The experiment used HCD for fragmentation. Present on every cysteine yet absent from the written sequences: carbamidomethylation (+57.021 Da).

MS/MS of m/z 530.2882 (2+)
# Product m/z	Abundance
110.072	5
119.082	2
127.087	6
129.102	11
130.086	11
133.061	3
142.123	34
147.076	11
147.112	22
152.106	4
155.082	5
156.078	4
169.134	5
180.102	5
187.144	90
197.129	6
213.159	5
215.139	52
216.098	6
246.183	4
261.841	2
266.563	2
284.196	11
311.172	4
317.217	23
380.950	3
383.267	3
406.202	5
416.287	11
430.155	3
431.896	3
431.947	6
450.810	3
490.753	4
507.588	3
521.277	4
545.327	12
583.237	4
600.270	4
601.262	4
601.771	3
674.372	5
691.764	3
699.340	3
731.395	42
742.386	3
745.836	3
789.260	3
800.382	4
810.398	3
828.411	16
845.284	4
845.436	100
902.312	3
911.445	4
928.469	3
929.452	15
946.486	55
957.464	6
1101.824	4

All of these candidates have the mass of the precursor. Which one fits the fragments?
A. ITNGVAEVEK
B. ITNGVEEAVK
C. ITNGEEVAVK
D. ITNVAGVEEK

Answer: C

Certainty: 0.99
Marked peaks: 129.10 = y1-H2O, 130.09 = y1-NH3, 147.11 = y1, 187.14 = a2, 197.13 = b2-H2O, 215.14 = b2, 216.10 = int. TN, 246.18 = y2, 311.17 = b3-H2O, 317.22 = y3, 416.29 = y4, 430.16 = int. NGEE, 521.28 = precursor-H2O²⁺, 545.33 = y5, 674.37 = y6, 731.40 = y7, 828.41 = y8-NH3, 845.44 = y8, 928.47 = y9-H2O, 929.45 = y9-NH3, 946.49 = y9